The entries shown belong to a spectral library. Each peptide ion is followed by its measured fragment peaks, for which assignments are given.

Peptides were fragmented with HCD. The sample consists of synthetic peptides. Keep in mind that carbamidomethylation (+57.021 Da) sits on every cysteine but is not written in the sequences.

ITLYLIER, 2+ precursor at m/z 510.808
(136.0757,2) [Y immonium] (142.1226,8) (159.0916,6) (169.1336,2) (170.0602,2)
(175.1188,5) [y1+] (187.1440,43) [a2+] (197.1283,17) [b2-H2O+] (215.1388,43) [b2+] (244.1652,6)
(249.1596,8) [int. LY-CO] (265.1912,2) (274.1179,2) (277.1544,7) [int. LY] (304.1611,5) [y2+]
(310.2121,24) [b3-H2O+] (328.2227,4) [b3+] (378.2018,3) [int. TLY] (390.2395,2) [int. LYL] (391.2351,2)
(403.7414,6) [y6++] (417.2452,19) [y3+] (454.2664,2) [y7++] (463.2909,3) [a4+] (465.2288,3)
(465.7241,2) (473.2752,2) [b4-H2O+] (474.2343,15) (482.7480,13) (491.2864,4) [b4+]
(501.8026,7) [p-H2O++] (530.3293,39) [y4+] (563.3192,4) (691.3767,5) (693.3926,73) [y5+]
(778.4091,6) (806.4766,100) [y6+] (889.5147,2) [y7-H2O+] (907.5245,43) [y7+] (917.5090,6)
Estimated probability: 99%